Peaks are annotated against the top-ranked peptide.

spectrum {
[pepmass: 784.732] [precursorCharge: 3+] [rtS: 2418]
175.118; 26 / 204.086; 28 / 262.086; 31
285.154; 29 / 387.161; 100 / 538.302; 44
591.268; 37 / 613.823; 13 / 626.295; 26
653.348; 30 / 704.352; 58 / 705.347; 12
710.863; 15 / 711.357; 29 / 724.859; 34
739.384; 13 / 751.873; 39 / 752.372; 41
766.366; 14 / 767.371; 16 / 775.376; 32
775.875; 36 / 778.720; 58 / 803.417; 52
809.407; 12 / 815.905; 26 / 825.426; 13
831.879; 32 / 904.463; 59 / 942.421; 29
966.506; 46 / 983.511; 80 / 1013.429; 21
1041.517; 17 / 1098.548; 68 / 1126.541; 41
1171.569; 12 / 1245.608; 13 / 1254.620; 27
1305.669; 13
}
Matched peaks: 175.118 [y_1]; 387.161 [b_3]; 591.268 [y_6]; 613.823 [y_12^2]; 704.352 [y_7]; 724.859 [b_13^2]; 766.366 [b_14-H2O^2]; 775.376 [b_14^2]; 775.875 [b_14^2 iso1]; 778.720 [p-H2O^3]; 803.417 [y_8]; 815.905 [b_15-H2O^2]; 904.463 [y_9]; 942.421 [b_8]; 983.511 [y_19^2]; 1041.517 [y_10]; 1098.548 [y_11]; 1126.541 [b_10]; 1254.620 [b_11]
Leading candidate: RDDPTEVEALKGHTVIGAAC[+57.0215]GR, 90%
Theoretical neutral mass: 2351.1652 Da
Cleavages seen: 10 of 21
Precursor neutral mass: 2351.174 Da
Order taken from the database: R1-D3, P4-E8, A9-L10, G17-G21

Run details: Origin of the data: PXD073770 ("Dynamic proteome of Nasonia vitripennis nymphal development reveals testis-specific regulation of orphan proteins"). In terms of species, the sample is from Nasonia vitripennis. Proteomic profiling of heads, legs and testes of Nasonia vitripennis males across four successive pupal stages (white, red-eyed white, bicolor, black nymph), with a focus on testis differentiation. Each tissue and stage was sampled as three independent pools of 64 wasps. The protease used was trypsin. Instrument of acquisition: Q Exactive HF.